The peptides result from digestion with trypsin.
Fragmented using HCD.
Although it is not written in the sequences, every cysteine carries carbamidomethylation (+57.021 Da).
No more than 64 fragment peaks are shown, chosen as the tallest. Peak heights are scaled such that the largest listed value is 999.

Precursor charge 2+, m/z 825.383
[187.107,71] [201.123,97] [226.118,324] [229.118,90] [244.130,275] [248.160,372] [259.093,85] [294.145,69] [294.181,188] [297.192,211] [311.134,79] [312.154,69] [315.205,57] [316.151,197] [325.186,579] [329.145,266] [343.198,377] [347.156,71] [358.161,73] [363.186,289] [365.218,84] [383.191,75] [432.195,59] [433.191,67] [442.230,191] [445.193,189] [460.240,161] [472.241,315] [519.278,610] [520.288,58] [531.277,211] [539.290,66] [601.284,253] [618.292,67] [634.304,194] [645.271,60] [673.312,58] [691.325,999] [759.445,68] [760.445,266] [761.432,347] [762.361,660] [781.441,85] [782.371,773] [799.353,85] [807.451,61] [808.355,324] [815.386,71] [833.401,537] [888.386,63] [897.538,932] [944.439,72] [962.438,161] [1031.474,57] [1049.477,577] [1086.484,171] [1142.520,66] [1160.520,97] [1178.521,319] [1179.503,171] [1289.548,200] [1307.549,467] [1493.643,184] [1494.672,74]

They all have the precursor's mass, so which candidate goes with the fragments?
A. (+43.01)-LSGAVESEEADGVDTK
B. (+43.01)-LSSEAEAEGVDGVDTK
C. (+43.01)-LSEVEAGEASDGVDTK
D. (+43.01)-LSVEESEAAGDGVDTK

The answer is D.

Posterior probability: 0.99
Assignments:
691.325 y7
762.361 y8
519.278 y5
325.186 b3-H2O
1049.477 y11
833.401 y9
1307.549 y13
343.198 b3
248.160 y2
226.118 b2-H2O
1178.521 y12
472.241 b4
363.186 y3
244.130 b2
329.145 internal EAAG
601.284 b5
1289.548 y13-H2O
316.151 internal SVE
634.304 y6
445.193 internal SVEE
1493.643 y15
962.438 y10
201.123 internal VE-CO
1160.520 y12-H2O
229.118 internal VE
259.093 internal EE
799.353 b7-H2O
358.161 internal VEE
944.439 y10-H2O
187.107 internal SV
815.386 y9-H2O
888.386 b8
645.271 y13-H2O++
673.312 y7-H2O
315.205 a3
1031.474 y11-H2O